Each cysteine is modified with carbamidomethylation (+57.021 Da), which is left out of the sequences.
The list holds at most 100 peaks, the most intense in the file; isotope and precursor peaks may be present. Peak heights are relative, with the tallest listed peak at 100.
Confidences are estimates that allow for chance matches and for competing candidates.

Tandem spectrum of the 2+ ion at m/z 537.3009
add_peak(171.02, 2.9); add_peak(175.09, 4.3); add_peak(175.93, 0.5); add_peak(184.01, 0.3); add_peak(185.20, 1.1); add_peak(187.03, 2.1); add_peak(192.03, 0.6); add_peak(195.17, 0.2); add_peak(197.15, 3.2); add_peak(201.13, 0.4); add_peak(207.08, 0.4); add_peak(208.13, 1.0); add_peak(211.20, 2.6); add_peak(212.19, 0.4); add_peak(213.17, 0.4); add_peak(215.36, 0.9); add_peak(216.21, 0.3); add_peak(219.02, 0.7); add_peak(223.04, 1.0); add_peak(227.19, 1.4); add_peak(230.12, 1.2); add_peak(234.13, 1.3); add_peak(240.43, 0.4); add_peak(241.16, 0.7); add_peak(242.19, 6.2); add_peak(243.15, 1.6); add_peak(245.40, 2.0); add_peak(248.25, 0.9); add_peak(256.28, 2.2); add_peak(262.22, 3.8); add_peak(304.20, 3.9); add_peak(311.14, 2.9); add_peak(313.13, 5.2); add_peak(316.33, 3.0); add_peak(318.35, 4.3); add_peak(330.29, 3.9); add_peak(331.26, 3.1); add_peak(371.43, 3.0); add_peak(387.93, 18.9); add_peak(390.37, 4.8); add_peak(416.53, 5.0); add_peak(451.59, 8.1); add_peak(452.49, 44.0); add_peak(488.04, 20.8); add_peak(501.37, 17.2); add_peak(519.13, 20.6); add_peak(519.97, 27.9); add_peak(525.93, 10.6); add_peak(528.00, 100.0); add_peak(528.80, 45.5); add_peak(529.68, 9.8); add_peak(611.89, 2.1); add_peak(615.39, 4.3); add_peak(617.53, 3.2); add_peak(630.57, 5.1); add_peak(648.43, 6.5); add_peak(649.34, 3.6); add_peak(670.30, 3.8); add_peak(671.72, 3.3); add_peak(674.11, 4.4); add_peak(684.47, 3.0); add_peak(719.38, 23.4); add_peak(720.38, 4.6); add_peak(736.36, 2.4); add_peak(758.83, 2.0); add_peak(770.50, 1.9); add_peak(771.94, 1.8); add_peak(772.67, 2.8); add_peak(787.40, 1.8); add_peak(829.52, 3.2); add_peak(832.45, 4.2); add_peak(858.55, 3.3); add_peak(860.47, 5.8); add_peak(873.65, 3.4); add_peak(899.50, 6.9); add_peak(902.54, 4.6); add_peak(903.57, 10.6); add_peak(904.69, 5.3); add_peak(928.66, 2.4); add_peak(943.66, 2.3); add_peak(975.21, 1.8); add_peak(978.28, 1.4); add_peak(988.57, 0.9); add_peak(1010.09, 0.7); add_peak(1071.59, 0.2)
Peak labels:
- y1 +R, 175.09
- y2 +S, 262.22
- y3 +K, 390.37
- y4 +E, 519.13
- y5 +E, 648.43
- y6 +A, 719.38
- y7 +L, 832.45
- y8 +A, 903.57
- y8²⁺, 452.49
- y9²⁺ +A, 488.04
- b2 +VA, 171.02
- b3 +A, 242.19
- b7, 684.47
- b9 +KS, 899.50
- y4-H2O, 501.37
- p-H2O²⁺, 528.00
- y5 isotope, 649.34
- y6 isotope, 720.38
- y8 isotope, 904.69
Peptide call: VAALAEEKSR [0.99]
Molecular formula: C45H80N14O16; Cleavages seen: 9 of 9; Species: Homo sapiens; Neutral mass: 1072.587 Da

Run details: Source species: Homo sapiens. The sample: strain: MCF-7; material: cells; extract: immunoprecipitate, in-gel trypsin digest. Cleavage enzyme: trypsin. Fragment m/z values are accurate only to about 0.5.